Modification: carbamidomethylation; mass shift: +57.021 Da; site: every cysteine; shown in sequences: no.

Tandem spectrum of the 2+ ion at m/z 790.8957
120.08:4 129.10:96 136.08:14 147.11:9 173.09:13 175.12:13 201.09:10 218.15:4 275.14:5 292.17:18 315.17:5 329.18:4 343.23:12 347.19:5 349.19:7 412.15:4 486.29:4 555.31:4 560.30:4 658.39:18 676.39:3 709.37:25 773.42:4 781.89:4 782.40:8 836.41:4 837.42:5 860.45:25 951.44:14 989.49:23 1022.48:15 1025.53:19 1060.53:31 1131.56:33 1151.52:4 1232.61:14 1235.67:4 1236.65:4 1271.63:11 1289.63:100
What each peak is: 175.12 y1 +R; 658.39 y5; 773.42 y6 +D; 860.45 y7 +S; 989.49 y8 +E; 1060.53 y9 +A; 1131.56 y10 +A; 1232.61 y11 +T; 1289.63 y12 +G; 709.37 y13^2 +K; 292.17 b2 +YK; 349.19 b3 +G; 1271.63 y12-H2O; 275.14 b2-NH3; 781.89 prec-H2O^2; 173.09 internal-TA; 136.08 imm Y
Proposed sequence: YKGTAAESDLQLER
Chance of being right: 99%
Mods: none
Formula: C67H109N19O25
Calculated mass: 1579.7842 Da
Bonds covered: 10 of 13
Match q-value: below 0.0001
Protein match: Tubulin beta chain (TUB, Q38MV0)
Probably mixed in: AEGGNEADFENVEAK (2+), giving 147.11 y1; 201.09 b2; 218.15 y2; 347.19 y3; 560.30 y5; 836.41 y7; 951.44 y8; 1022.48 y9; 1151.52 y10

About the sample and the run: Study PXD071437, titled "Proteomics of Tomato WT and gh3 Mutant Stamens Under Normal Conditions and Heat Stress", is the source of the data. The sample derives from Solanum lycopersicum. Experimental condition: strain: Micro-Tom; material: stamens from 10 mm floral buds. Peptides were generated by digestion with trypsin. The data come from Q Exactive.